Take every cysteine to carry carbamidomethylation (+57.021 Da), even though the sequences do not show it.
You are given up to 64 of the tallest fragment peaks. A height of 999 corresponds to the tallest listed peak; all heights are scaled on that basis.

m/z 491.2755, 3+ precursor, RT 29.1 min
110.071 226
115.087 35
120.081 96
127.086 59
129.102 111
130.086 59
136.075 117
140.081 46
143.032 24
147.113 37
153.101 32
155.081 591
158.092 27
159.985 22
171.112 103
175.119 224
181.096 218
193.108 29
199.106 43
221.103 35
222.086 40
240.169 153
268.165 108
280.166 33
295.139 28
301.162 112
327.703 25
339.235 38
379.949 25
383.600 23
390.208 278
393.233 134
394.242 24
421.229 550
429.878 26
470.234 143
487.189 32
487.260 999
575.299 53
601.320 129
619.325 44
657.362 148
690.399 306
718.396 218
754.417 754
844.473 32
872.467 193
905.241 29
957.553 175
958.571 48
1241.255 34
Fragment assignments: {"y1": 175.12, "y4": 390.21, "y5": 487.26, "y7": 657.36, "y8": 754.42, "b3": 421.23, "b5": 619.33, "b6": 718.40, "b8": 872.47, "y1-NH3": 158.09, "y5-NH3": 470.23, "b5-H2O": 601.32, "b5-H2O²⁺": 301.16, "a3": 393.23, "a6": 690.40, "a8": 844.47, "int. PG-CO": 127.09, "int. PG": 155.08, "int. GI": 171.11, "int. PT-H2O": 181.10, "int. PT": 199.11, "int. PGI": 268.17, "imm. H": 110.07}
Call: [Delta:H(2)C(2)]-RTHPTVPGIPGGTR
Probability: 0.85
Close rivals: none of these (0.15)
PTMs: an acetaldehyde adduct on the N-terminus
Calculated monoisotopic mass: 1470.8055 Da
Mass error: -0.6 ppm
Explained intensity: 80%
Cleavages seen: 8 of 13
Species: Homo sapiens
Observed mass: 1470.805 Da

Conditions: organism=Homo sapiens. For digestion, trypsin was used. Acquired on Q Exactive with HCD.